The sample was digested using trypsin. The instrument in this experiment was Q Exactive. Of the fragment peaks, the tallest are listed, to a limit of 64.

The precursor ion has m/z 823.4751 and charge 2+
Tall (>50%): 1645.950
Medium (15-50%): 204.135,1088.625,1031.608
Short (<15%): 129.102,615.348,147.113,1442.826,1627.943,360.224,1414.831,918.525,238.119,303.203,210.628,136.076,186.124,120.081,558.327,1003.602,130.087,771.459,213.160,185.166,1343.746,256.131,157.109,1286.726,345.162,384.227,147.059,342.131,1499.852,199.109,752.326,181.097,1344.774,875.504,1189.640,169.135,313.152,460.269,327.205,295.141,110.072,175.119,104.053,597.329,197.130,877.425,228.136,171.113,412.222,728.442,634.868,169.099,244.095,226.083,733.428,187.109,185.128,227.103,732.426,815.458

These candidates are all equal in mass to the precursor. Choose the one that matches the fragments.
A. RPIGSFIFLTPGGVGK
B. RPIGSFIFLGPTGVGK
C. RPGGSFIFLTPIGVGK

B (RPIGSFIFLGPTGVGK).

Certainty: almost certain
Fragment assignments:
1645.950  p
204.135  y2
1088.625  b10
1031.608  b9
129.102  y1-H2O
615.348  y7
147.113  y1
1442.826  b14
360.224  y4
1414.831  a14
918.525  b8
238.119  GPT-H2O internal
303.203  y3
186.124  y2-H2O
120.081  imm. F
558.327  y6
130.087  y1-NH3
771.459  b7
1343.746  b13
256.131  GPT internal
1286.726  b12
1499.852  b15
199.109  PT internal
181.097  PT-H2O internal
875.504  y9
313.152  GPTG internal
597.329  y7-H2O
171.113  IG internal
412.222  PTGVG internal
728.442  y8
634.868  b12-H2O++
187.109  y2-NH3